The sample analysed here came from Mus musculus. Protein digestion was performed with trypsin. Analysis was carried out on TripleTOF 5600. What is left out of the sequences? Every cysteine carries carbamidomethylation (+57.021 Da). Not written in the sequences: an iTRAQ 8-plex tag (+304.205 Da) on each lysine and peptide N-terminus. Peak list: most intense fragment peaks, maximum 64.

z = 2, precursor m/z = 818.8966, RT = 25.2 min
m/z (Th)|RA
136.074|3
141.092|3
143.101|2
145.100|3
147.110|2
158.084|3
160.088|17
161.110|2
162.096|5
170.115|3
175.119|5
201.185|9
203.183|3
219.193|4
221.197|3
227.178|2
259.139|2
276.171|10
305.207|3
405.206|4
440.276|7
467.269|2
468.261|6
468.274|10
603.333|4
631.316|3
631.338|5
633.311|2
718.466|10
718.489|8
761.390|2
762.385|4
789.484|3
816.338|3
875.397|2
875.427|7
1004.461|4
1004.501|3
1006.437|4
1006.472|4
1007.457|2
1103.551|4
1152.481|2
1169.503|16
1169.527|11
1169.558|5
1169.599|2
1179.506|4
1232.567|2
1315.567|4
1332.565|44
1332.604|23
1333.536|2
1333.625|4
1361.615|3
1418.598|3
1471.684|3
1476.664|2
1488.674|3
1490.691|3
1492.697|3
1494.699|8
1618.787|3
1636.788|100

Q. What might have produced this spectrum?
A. YYMNQVEETR
Confidence: 0.99

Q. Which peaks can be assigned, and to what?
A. 1636.788 (precursor), 1169.527 (y9), 468.274 (b1), 276.171 (y2), 875.427 (y7), 440.276 (a1), 175.119 (y1), 631.338 (b2), 603.333 (a2), 1006.472 (y8), 1103.551 (b6), 762.385 (b3), 405.206 (y3), 1361.615 (b8), 1004.501 (b5), 136.074 (immonium Y), 259.139 (y2-NH3), 633.311 (y5), 761.390 (y6), 1152.481 (y9-NH3)

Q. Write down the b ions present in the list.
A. b1, b2, b3, b5, b6 and b8.